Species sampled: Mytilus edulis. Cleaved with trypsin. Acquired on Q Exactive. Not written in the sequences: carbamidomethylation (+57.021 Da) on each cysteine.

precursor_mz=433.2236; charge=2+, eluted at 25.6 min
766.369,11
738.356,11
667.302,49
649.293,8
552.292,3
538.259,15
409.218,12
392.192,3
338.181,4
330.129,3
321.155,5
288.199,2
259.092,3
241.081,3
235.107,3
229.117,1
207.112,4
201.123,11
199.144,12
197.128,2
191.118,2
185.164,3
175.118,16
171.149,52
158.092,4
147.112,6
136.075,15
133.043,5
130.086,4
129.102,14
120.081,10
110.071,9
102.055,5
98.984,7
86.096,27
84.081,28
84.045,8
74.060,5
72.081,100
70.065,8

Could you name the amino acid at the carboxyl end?
Arginine, symbol R.

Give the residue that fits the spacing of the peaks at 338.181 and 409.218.
Gap of 71.037 observed, consistent with residue mass 71.037 for alanine (A).

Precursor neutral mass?
Taking the proton mass 1.00728 off the m/z and then multiplying by 2 gives 864.433 Da.

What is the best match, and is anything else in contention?
- VVEEAYR, high

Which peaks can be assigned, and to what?
y1 +R at 175.118 | y2 +Y at 338.181 | y3 +A at 409.218 | y4 +E at 538.259 | y5 +E at 667.302 | y6 +V at 766.369 | b2 +VV at 199.144 | y1-NH3 at 158.092 | y2-NH3 at 321.155 | y3-NH3 at 392.192 | y5-H2O at 649.293 | a2 at 171.149 | internal VE-CO at 201.123 | internal AY-CO at 207.112 | internal VE at 229.117 | internal AY at 235.107 | internal EE-H2O at 241.081 | internal EE at 259.092 | internal EEA at 330.129 | imm(V) at 72.081 | imm(E-H2O) at 84.045 | imm(E) at 102.055 | imm(Y) at 136.075

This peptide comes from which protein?
2-methoxy-6-polyprenyl-1,4-benzoquinol methylase, mitochondrial (MEDL_4631, A0A8S3PZL6), residues 222 to 228; it is shared, with other genes numbering 1.

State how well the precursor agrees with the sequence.
-1.7 ppm, based on a calculated m/z of 433.2243.